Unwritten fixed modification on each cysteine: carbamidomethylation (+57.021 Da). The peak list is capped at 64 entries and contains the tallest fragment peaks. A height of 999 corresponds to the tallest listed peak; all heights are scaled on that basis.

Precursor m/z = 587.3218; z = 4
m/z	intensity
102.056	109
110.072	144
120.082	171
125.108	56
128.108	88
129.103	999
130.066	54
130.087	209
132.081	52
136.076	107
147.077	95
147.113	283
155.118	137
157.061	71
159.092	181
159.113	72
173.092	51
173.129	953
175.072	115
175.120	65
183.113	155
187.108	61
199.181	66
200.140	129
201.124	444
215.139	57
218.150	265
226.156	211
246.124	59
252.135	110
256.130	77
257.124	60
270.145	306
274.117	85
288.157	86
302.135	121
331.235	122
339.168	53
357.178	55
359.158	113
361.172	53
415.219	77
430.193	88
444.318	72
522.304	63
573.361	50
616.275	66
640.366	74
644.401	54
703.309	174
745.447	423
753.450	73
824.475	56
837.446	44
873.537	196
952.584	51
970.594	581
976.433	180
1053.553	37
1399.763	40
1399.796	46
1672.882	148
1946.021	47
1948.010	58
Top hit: LSSLSSVSWAKDDPKTAEILAK - firm, 99%
Mods: none
Monoisotopic mass: 2345.2478 Da
Precursor mass error: +4.4 ppm
Bonds covered: 13 of 21
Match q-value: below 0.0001
Measured neutral mass: 2345.258 Da
Assignments: 102.056 is imm(E) | 129.103 is y1-H2O+ | 130.087 is y1-NH3+ | 147.077 is int(SS-CO) | 147.113 is y1+ | 157.061 is int(SS-H2O) | 159.092 is imm(W) | 159.113 is int(SV-CO) | 173.092 is int(TA) | 173.129 is a2+ | 175.072 is int(SS) | 183.113 is b2-H2O+ | 187.108 is int(SV) | 200.140 is y2-H2O+ | 201.124 is b2+ | 218.150 is y2+ | 226.156 is int(PK) | 246.124 is int(SW-CO) | 270.145 is b3-H2O+ | 274.117 is int(SW) | 288.157 is b3+ | 302.135 is int(TAE) | 331.235 is y3+ | 359.158 is int(KDD) | 361.172 is int(SSVS) | 415.219 is int(TAEI) | 430.193 is int(AKDD) | 444.318 is y4+ | 573.361 is y5+ | 640.366 is int(PKTAEI) | 644.401 is y6+ | 745.447 is y7+ | 873.537 is y8+ | 952.584 is y9-H2O+ | 970.594 is y9+ | 1672.882 is y15+ | 1946.021 is y18+

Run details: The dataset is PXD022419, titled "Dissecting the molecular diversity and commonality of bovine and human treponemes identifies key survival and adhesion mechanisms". Sample conditions: material: cell pellet. Protein cleavage by trypsin. Measurements were performed with Q Exactive as the instrument.